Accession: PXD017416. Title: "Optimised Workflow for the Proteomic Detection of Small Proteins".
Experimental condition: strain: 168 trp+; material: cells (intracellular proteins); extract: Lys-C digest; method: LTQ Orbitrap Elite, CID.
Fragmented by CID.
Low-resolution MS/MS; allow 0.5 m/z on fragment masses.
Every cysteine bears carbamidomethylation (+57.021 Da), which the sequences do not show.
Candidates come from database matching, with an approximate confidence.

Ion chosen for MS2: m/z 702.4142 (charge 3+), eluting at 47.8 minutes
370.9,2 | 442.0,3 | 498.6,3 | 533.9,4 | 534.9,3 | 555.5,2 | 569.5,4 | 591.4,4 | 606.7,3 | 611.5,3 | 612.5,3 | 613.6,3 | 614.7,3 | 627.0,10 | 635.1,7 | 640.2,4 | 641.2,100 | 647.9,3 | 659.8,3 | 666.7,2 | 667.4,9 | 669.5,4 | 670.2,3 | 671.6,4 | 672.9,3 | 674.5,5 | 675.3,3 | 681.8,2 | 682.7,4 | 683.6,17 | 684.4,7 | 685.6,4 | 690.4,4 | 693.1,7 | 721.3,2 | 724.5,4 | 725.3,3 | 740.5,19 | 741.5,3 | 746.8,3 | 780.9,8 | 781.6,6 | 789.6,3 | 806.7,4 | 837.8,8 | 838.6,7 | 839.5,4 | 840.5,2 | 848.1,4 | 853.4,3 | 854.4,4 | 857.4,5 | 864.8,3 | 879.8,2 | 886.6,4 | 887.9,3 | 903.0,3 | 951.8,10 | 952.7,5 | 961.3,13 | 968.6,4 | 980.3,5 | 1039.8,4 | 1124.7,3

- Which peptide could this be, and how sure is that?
  - LAPETTIRLAADIPNVVAIK 99%

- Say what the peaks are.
  740.5 (y7); 853.4 (y8); 968.6 (y9); 1039.8 (y10); 961.3 (y18++); 641.2 (y18+++); 627.0 (b12++); 683.6 (b13++); 741.5 (y7 M+1)

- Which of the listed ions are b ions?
  b12 and b13.

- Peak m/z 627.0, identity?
  It is b12++ at m/z 627.0: the first 12 residues (LAPETTIRLAAD), charge 2+.